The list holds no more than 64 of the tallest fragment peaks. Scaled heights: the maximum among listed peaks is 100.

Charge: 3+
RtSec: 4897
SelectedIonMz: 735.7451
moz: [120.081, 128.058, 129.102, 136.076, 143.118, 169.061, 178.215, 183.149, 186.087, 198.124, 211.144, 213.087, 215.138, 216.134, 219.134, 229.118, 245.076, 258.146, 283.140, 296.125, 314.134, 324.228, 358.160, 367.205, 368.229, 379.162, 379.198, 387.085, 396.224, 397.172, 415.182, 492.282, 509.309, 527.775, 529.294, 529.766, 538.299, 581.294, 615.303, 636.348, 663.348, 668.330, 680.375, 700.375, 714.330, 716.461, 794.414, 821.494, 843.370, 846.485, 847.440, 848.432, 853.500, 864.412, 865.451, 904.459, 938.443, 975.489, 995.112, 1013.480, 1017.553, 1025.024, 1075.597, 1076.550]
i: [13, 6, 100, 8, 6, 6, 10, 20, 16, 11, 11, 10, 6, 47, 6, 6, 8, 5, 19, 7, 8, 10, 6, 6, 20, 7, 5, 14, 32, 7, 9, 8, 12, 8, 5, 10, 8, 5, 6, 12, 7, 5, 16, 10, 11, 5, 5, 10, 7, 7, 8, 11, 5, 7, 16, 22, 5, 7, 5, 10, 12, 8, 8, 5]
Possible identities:
- ADRPPVPITQILGFGPRSQGV, probability 90%
Modified residues: none | Elemental formula: C99H161N29O28 | Calculated monoisotopic mass: 2204.2066 Da | Error: +3.1 ppm | Bonds covered: 8 of 20 | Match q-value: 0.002 | Source protein: Cytochrome P450 2D6 (CYP2D6, P10635) | Position in protein: 99-119 | Taxon: Homo sapiens | Observed mass: 2204.213 Da | Order not fixed by the main ion series: A1-V6, T9-Q10, G15-V21
Peak identities: 120.081 -> imm F; 169.061 -> b2-18; 367.205 -> b7(2+); 529.294 -> b10-18(2+); 538.299 -> b10(2+); 636.348 -> b6; 680.375 -> y13(2+); 700.375 -> y7; 846.485 -> b8; 847.440 -> y8; 904.459 -> y9; 1017.553 -> y10; 1075.597 -> b10

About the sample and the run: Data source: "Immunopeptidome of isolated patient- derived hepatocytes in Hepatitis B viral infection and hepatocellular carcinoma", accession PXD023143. Taxonomy: Homo sapiens. Take into account that no protease digestion was applied to these peptides. The mass spectrometer used was Orbitrap Fusion Lumos, with HCD as the fragmentation method.